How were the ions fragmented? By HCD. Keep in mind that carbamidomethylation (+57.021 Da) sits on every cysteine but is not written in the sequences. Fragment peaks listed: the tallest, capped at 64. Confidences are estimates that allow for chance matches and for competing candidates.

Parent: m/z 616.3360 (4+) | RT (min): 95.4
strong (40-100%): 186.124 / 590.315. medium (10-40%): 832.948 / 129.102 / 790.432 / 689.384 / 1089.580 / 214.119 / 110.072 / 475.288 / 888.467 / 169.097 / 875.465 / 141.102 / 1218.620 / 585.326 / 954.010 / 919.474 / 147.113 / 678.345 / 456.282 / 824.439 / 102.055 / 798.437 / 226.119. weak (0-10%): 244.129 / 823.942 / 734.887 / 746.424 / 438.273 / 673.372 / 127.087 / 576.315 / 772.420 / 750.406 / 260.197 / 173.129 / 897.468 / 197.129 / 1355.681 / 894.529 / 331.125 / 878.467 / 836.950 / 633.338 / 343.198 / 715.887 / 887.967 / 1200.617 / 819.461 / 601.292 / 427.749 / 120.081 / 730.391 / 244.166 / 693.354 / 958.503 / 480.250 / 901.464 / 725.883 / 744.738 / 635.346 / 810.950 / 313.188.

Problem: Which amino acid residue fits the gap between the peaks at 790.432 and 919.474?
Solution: They sit 129.042 apart, and that matches glutamate (E) (residue mass 129.043).

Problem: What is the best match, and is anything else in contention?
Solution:
1. NVVDKLEPVLHEGLETVDNTLK, 99%

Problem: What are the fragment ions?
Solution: a2 at 186.124 | y5 at 590.315 | y15^2 at 832.948 | y1-18 at 129.102 | y7 at 790.432 | y6 at 689.384 | y10 at 1089.580 | b2 at 214.119 | imm. H at 110.072 | y4 at 475.288 | y16-18^2 at 888.467 | y11 at 1218.620 | y17^2 at 954.010 | y8 at 919.474 | y1 at 147.113 | y12^2 at 678.345 | int. VDKL at 456.282 | y15-17^2 at 824.439 | imm. E at 102.055 | b7 at 798.437 | int. DK at 244.129 | y15-18^2 at 823.942 | y13^2 at 734.887 | int. PVLHE at 576.315 | y20^3 at 750.406 | y2 at 260.197 | y16^2 at 897.468 | int. PV at 197.129 | y12 at 1355.681 | int. DNT at 331.125 | b8-17 at 878.467 | b15^2 at 836.950 | int. PVLHEG at 633.338 | int. VDK at 343.198 | b13^2 at 715.887 | y11-18 at 1200.617 | y8-18 at 901.464 | y13-18^2 at 725.883 | b3 at 313.188

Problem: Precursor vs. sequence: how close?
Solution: Against the calculated m/z of 616.3339, the error is +3.4 ppm.

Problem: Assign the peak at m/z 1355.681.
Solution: The ion observed at m/z 1355.681 is y12. It represents the last 12 residues (HEGLETVDNTLK), charge 1+.

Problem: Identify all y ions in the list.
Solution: y1, y2, y4, y5, y6, y7, y8, y10, y11, y12, y13, y15, y16, y17 and y20.

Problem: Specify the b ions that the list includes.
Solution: b2, b3, b7, b13 and b15.